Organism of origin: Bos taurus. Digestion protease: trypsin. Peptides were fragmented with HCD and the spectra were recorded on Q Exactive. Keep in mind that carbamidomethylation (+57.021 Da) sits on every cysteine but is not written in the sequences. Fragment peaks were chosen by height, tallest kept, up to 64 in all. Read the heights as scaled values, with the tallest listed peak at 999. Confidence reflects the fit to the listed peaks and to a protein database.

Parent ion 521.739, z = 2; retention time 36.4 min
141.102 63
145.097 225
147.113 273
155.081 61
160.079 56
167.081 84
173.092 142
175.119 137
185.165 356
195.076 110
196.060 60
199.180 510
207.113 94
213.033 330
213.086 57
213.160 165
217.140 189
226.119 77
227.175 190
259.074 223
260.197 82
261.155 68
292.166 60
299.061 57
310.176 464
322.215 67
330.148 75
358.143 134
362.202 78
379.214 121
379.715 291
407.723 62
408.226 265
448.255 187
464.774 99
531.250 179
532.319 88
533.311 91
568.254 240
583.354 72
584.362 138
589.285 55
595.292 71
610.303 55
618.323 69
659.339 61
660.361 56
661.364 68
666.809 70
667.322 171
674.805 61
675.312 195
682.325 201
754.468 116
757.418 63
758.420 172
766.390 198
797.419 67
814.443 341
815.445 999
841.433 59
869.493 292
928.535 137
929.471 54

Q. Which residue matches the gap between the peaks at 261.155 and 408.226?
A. They sit 147.071 apart, and that matches phenylalanine (F) (residue mass 147.068).

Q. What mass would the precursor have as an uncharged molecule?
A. 1041.463 Da, found by subtracting 1.00728 from the m/z and multiplying the difference by 2.

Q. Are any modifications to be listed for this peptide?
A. Yes, the peptide carries oxidation on M2.

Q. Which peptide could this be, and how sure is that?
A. EM[+15.9949]VVCFNK
Certainty: very strong
Other contenders: n/a

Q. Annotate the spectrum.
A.
  147.113 y1
  261.155 y2
  408.226 y3
  568.254 y4
  667.322 y5
  766.390 y6
  213.086 b2-64
  259.074 b2-18
  358.143 b3-18